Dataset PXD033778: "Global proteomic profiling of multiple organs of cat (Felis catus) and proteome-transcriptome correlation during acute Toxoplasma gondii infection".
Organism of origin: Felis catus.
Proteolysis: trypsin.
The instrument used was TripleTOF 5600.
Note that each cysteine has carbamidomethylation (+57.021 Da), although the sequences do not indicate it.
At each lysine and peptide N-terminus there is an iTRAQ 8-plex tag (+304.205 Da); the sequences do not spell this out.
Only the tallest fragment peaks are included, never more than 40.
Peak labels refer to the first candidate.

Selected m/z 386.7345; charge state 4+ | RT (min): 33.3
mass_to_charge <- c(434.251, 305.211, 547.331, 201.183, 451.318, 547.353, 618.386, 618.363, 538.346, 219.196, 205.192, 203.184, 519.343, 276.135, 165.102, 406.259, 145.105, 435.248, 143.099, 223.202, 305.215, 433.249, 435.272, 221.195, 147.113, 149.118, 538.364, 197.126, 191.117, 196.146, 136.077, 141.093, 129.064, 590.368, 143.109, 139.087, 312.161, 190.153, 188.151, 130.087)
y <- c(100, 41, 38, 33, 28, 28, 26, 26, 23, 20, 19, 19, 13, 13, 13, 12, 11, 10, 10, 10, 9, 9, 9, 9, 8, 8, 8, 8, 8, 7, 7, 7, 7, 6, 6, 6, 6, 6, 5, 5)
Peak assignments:
y1 451.318
y2 538.346
b1 434.251
b2 547.331
b3 618.386
a1 406.259
a2 519.343
a3 590.368
intact tag 305.211
Top hit: ELAFQISK, confident, 98%
Modified residues: only the fixed ones
Backbone bonds with an ion: 5 of 7
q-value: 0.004
Observed mass: 1542.909 Da